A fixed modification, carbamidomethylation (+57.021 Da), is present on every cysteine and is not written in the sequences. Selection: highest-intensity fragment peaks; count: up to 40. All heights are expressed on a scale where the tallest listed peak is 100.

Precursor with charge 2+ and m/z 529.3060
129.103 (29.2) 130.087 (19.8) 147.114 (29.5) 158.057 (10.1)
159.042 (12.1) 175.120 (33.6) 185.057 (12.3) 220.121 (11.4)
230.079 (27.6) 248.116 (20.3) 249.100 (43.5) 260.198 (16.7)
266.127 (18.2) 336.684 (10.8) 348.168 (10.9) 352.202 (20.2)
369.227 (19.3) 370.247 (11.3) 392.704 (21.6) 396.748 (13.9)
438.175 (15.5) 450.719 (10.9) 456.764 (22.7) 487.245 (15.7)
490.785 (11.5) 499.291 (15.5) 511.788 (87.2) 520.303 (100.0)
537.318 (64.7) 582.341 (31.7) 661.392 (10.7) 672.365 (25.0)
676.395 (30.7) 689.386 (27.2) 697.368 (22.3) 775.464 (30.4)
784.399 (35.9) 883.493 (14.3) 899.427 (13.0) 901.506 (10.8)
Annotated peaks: 175.120: y1, 248.116: b2-H2O, 249.100: b2-NH3, 266.127: b2, 336.684: b6-NH3²⁺, 348.168: b3-NH3, 352.202: y3-NH3, 369.227: y3, 396.748: y7²⁺, 456.764: y8-NH3²⁺, 520.303: precursor-H2O²⁺, 537.318: y5, 661.392: a6, 672.365: b6-NH3, 676.395: y6-NH3, 689.386: b6, 775.464: y7-NH3, 883.493: b8
Top hit: QHVRPAPPR (prob. 0.90)
Chemical formula: C46H76N18O11; Theoretical neutral mass: 1056.5941 Da; Share of listed intensity explained: 52%; Bond coverage: 4 of 8; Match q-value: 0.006; Protein's organism: Trichoplusia ni; Precursor neutral mass: 1056.597 Da; Residues whose order the peaks leave open: Q1-H2, V3-R4, P5-A6

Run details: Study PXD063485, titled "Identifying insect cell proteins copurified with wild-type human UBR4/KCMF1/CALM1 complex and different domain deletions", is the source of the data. Source species: Trichoplusia ni. The sample: strain: High Five cells; material: purified recombinant human UBR4/KCMF1/CALM1 complex with copurified insect proteins; extract: HisTrap affinity and size-exclusion purification. Digestion of the proteins employed trypsin. Instrument used: Orbitrap Exploris 480. Fragmentation used: HCD.